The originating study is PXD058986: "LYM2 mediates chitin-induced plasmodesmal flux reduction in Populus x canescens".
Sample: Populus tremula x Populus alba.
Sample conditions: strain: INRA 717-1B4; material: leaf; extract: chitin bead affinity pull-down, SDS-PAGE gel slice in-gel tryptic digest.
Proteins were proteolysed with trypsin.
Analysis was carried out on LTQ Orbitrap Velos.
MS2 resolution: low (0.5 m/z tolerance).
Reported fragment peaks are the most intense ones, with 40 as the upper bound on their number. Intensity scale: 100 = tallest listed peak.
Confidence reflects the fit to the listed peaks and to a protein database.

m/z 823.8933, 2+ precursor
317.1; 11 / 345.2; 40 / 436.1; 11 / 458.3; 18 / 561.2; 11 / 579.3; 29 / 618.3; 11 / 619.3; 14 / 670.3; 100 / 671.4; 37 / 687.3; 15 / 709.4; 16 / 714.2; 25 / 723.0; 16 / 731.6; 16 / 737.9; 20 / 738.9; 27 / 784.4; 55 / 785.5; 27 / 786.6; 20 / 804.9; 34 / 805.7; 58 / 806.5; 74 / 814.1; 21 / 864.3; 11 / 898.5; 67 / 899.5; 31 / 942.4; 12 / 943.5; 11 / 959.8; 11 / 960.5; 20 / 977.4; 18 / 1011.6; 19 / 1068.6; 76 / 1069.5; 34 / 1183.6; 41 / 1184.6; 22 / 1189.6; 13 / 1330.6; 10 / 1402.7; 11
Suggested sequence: SN[Deamidated]NFDGLNNPDIVAR
Reliability: likely, 65%
Lower-ranked matches: SNN[Deamidated]FDGLNNPDIVAR [long shot, 35%]
Too few site-determining ions to place the modification firmly.
Measured neutral mass: 1645.772 Da
What each peak is, assuming the first:
345.2,y_3
458.3,y_4
670.3,y_6
784.4,y_7
898.5,y_8
1011.6,y_9
1068.6,y_10
1183.6,y_11
1330.6,y_12
723.0,y_13++
317.1,b_3
579.3,b_5
977.4,b_9
561.2,b_5-H2O
618.3,b_6-H2O
619.3,b_6-NH3
436.1,a_4
671.4,y_6 isotope
785.5,y_7 isotope
899.5,y_8 isotope
1069.5,y_10 isotope
1184.6,y_11 isotope